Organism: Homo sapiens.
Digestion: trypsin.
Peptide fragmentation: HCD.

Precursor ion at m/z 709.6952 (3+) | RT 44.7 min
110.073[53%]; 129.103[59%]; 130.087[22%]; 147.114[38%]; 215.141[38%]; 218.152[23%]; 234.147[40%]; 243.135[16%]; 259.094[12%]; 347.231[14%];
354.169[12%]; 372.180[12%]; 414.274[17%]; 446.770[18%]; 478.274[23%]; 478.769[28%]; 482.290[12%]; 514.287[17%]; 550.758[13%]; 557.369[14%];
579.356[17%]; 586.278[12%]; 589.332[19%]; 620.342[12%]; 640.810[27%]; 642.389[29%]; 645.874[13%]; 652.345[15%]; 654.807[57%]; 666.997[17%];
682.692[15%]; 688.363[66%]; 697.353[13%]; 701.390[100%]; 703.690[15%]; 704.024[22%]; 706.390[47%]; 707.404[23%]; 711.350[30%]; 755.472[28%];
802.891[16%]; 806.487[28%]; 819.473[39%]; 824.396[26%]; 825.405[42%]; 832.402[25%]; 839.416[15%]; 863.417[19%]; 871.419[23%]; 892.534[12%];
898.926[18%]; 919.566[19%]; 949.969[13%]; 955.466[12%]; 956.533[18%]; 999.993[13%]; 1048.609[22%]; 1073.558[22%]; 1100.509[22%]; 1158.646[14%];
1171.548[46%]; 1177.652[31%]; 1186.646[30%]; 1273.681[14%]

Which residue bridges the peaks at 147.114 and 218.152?
The two peaks differ by 71.038; this matches alanine (A), residue mass 71.037.

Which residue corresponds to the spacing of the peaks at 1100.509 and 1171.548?
A residue mass of 71.037, that of alanine (A), matches the observed gap of 71.039.

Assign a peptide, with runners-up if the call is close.
KTGVHDADFEAHIIDM(+15.99)LAK
Reliability: very strong
Alternative assignments: n/a

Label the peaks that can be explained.
147.114 y1; 218.152 y2; 478.274 y4; 706.390 y6; 819.473 y7; 956.533 y8; 478.769 y8(2+); 514.287 y9(2+); 652.345 y11(2+); 802.891 y14(2+); 871.419 y15(2+); 999.993 y18(2+); 666.997 y18(3+); 824.396 b8; 1100.509 b10; 550.758 b10(2+); 1171.548 b11; 586.278 b11(2+); 654.807 b12(2+); 711.350 b13(2+); 825.405 b15(2+); 898.926 b16(2+); 955.466 b17(2+); 129.103 y1-H2O; 130.087 y1-NH3; 414.274 y4-CH4SO; 642.389 y6-CH4SO; 755.472 y7-CH4SO; 892.534 y8-CH4SO; 446.770 y8-CH4SO(2+); 482.290 y9-CH4SO(2+); 620.342 y11-CH4SO(2+); 839.416 y15-CH4SO(2+); 688.363 precursor-CH4SO(3+); 703.690 precursor-H2O(3+); 704.024 precursor-NH3(3+); 110.073 imm(H)